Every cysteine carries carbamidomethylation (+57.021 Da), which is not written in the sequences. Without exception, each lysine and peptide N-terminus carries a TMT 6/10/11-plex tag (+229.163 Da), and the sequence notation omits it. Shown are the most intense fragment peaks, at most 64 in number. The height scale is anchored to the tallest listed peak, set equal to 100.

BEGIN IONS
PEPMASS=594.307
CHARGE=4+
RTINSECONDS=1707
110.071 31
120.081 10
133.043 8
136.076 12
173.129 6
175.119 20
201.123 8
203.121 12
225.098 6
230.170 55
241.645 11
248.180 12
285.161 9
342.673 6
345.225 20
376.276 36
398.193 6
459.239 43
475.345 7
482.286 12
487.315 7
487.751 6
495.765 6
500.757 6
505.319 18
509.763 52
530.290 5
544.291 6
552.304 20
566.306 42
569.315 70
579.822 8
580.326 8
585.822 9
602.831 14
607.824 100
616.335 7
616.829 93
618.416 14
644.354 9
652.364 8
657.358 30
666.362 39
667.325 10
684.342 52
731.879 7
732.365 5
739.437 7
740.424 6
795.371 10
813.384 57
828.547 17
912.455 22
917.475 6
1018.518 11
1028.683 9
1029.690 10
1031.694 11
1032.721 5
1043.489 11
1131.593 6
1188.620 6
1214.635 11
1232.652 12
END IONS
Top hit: MRPSTDTITVMVEN(+0.98)SHGLR (prob. 0.99)
Modifications: deamidation on N14
Molecular formula: C96[13C]4H169N28[15N]O33S2
Bonds covered: 12 of 18
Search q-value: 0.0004
Neutral mass: 2373.199 Da
Stretches of unproven order: M1-D6, G17-L18
Peak labels: 175.12 is y1 +R; 345.23 is y3 +GL; 482.29 is y4 +H; 241.65 is y4^2+; 569.32 is y5 +S; 285.16 is y5^2+; 684.34 is y6 +N(+0.98); 342.67 is y6^2+; 813.38 is y7 +E; 912.46 is y8 +V; 1043.49 is y9 +M; 917.48 is b6; 459.24 is b6^2+; 1018.52 is b7 +T; 509.76 is b7^2+; 1131.59 is b8 +I; 566.31 is b8^2+; 1232.65 is b9 +T; 616.83 is b9^2+; 666.36 is b10^2+ +V; 731.88 is b11^2+ +M; 795.37 is y7-H2O; 398.19 is y7-H2O^2+; 500.76 is b7-H2O^2+; 1214.64 is b9-H2O; 607.82 is b9-H2O^2+; 657.36 is b10-H2O^2+; 173.13 is internal-TV-CO; 201.12 is internal-TV; 225.10 is internal-SH; 110.07 is H immonium; 230.17 is intact tag

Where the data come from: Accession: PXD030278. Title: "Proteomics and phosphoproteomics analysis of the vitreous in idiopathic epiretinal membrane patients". The biological source of the sample is Homo sapiens. Sample conditions: material: vitreous humor. Digested with trypsin. MS2 spectra: HCD, acquired on Orbitrap Exploris 480.